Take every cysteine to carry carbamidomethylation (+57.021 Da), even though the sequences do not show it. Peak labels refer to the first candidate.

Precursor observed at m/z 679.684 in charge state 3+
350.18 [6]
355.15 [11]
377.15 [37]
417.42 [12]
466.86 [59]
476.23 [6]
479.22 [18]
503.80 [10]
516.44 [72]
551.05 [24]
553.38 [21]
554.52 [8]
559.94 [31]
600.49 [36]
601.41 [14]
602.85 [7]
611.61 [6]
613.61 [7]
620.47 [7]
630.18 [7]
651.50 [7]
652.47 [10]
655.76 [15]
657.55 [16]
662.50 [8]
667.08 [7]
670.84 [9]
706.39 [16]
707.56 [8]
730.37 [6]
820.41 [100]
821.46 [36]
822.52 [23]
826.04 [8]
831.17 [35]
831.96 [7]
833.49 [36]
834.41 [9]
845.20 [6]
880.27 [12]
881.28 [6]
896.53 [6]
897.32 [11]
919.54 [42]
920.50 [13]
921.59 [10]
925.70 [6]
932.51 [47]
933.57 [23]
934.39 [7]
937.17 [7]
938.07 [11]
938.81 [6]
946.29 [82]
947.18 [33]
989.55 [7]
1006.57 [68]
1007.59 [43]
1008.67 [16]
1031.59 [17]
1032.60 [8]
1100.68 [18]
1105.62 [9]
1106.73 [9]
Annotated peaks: 377.15 = y3 +MVK, 476.23 = y4 +V, 706.39 = y6 +DD, 820.41 = y7 +N, 919.54 = y8 +V, 1006.57 = y9 +S, 503.80 = y9(2+), 1105.62 = y10 +V, 553.38 = y10(2+), 602.85 = y11(2+) +V, 667.08 = y12(2+) +Q, 479.22 = b4, 833.49 = b7 +PEQ, 417.42 = b7(2+), 932.51 = b8 +V, 466.86 = b8(2+), 1031.59 = b9 +V, 516.44 = b9(2+), 559.94 = b10(2+) +S, 831.17 = b15(2+), 896.53 = b16(2+) +M, 946.29 = b17(2+) +V, 551.05 = b10-H2O(2+), 600.49 = b11-H2O(2+), 657.55 = b12-H2O(2+), 937.17 = b17-H2O(2+), 707.56 = y6 M+1, 821.46 = y7 M+1, 834.41 = b7 M+1, 920.50 = y8 M+1, 933.57 = b8 M+1, 1007.59 = y9 M+1, 1032.60 = b9 M+1
Peptide candidates: {"HVEIPEQVVSVNDDVMVK": "99%"}
Modified residues: none; Elemental formula: C88H145N23O30S; Share of listed intensity explained: 75%; Bond coverage: 12 of 17; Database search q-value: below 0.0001; Protein's organism: Cutibacterium granulosum

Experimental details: The sample under study is from Cutibacterium granulosum DSM 20700. Cleavage enzyme: trypsin. Fragmentation: CID; instrument: Orbitrap Fusion Lumos. Fragment m/z values are accurate only to about 0.5.